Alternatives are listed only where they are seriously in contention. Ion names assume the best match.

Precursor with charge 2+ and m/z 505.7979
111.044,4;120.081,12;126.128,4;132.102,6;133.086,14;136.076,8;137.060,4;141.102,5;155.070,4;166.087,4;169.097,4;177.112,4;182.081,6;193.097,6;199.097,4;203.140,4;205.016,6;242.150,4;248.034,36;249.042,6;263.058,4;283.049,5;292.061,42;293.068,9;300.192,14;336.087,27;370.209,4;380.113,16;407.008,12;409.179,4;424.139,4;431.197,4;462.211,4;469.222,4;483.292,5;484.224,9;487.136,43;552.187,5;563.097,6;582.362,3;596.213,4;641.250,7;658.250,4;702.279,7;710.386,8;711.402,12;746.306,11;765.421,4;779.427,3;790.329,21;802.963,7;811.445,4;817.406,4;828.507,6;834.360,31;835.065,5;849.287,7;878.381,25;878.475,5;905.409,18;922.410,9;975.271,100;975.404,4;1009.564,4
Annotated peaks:
132.102 y1 +L
203.140 y2 +A
300.192 y3 +P
242.150 b2 +IQ
370.209 b3 +Q
483.292 b4 +L
582.362 b5 +V
711.402 b6 +E
Suggested sequence: IQQLVEPAL - fairly confident
Elemental formula: C46H79N11O14
Calculated monoisotopic mass: 1009.5808 Da
Precursor mass error: +0.4 ppm
Share of listed intensity explained: 8%
Bonds covered: 7 of 8
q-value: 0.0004
Protein match: Interferon-induced GTP-binding protein Mx2 (MX2, P20592)
Species: Homo sapiens

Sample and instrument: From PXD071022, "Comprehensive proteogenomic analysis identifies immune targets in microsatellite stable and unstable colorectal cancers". The sample was sourced from Homo sapiens. Sample conditions: material: primary tumor tissue (colon); clinical group: mucinous adenocarcinoma; extract: HLA class I peptides (W6/32 immunoprecipitation). The peptides were measured without protease digestion. Which instrument? Orbitrap Ascend.